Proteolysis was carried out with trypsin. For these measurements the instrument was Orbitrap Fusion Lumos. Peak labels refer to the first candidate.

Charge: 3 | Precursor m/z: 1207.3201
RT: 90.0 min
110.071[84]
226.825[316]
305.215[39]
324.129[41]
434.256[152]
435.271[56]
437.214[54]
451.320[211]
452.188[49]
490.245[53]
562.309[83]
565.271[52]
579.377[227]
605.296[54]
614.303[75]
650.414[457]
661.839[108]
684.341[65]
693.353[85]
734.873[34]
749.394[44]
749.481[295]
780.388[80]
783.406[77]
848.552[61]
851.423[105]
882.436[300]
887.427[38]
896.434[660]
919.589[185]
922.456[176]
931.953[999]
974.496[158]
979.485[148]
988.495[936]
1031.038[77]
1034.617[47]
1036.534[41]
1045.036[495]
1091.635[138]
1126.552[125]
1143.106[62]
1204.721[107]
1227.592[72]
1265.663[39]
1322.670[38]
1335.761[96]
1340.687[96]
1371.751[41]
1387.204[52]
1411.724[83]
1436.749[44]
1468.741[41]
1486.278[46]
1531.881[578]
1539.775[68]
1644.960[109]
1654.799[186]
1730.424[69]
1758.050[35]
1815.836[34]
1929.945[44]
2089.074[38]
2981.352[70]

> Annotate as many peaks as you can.
451.320 y1 +K[TMTpro]
579.377 y2 +Q
650.414 y3 +A
749.481 y4 +V
848.552 y5 +V
919.589 y6 +A
1034.617 y7 +D
1091.635 y8 +G
1204.721 y9 +L
1335.761 y10 +M
1531.881 y12 +PV
1644.960 y13 +I
1758.050 y14 +I
434.256 b1 +[TMTpro]-E
562.309 b2 +Q
693.353 b3 +M
780.388 b4 +S
851.423 b5 +A
922.456 b6 +A
979.485 b7 +G
1126.552 b8 +F
1227.592 b9 +T
1340.687 b10 +L
1411.724 b11 +A
1468.741 b12 +G
1539.775 b13 +A
1654.799 b14 +D
896.434 b15++ +H
931.953 b16++ +A
988.495 b17++ +I
2089.074 b18 +I
1045.036 b18++
1143.106 b20++ +PV
1322.670 b10-H2O
887.427 b15-H2O++
324.129 int. ADH
435.271 int. HAII
437.214 int. DHAI
110.071 H immonium
305.215 whole tag

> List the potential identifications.
[TMTpro]-EQMSAAGFTLAGADHAIIPVMLGDAVVAQK[TMTpro]
Est. probability: 99%

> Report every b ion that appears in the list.
b1, b2, b3, b4, b5, b6, b7, b8, b9, b10, b11, b12, b13, b14, b15, b16, b17, b18 and b20.

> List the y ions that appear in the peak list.
y1, y2, y3, y4, y5, y6, y7, y8, y9, y10, y12, y13 and y14.

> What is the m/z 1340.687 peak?
The annotation at m/z 1340.687 is b10, which stands for the first 10 residues (EQMSAAGFTL), charge 1+.

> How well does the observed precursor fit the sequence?
Since the calculated m/z is 1207.3206, the error works out to -0.4 ppm.